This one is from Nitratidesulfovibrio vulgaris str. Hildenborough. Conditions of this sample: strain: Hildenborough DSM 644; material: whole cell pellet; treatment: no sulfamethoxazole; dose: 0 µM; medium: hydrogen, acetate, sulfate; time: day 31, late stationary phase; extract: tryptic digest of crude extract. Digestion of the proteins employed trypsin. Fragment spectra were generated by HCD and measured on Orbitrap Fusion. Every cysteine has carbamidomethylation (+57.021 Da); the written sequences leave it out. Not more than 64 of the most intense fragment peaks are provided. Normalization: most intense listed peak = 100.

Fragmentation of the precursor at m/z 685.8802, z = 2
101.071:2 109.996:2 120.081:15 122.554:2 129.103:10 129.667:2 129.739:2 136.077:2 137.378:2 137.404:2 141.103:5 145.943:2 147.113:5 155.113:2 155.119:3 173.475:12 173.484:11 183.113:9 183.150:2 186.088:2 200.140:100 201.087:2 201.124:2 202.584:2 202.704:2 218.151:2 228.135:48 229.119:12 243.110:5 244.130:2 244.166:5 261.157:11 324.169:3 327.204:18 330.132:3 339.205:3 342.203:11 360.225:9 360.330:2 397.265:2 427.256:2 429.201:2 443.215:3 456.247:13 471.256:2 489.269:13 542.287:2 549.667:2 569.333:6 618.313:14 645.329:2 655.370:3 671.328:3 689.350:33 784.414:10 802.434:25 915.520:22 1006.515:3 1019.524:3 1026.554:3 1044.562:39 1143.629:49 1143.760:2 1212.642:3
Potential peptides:
- NIVELLAEEVNK - 99%
Modified residues: none
Elemental formula: C60H103N15O21
Calculated mass: 1369.7453 Da
Intensity explained: 77%
Cleavages seen: 10 of 11
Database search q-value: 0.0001
Source protein: Amino acid ABC transporter, periplasmic-binding protein (DVU_0712, Q72E67)
Observed mass: 1369.746 Da
Assignments: y1-H2O 129.103, y1 147.113, a2 200.140, int(AE) 201.087, int(VE-CO) 201.124, b2 228.135, int(VE) 229.119, y2-NH3 244.130, y2 261.157, b3 327.204, int(AEE) 330.132, int(IVE) 342.203, y3 360.225, int(ELLA) 427.256, int(AEEV) 429.201, int(LAEE) 443.215, b4 456.247, y4-H2O 471.256, y4 489.269, b5 569.333, y5 618.313, y6 689.350, y7 802.434, y8 915.520, y9-H2O 1026.554, y9 1044.562, y10 1143.629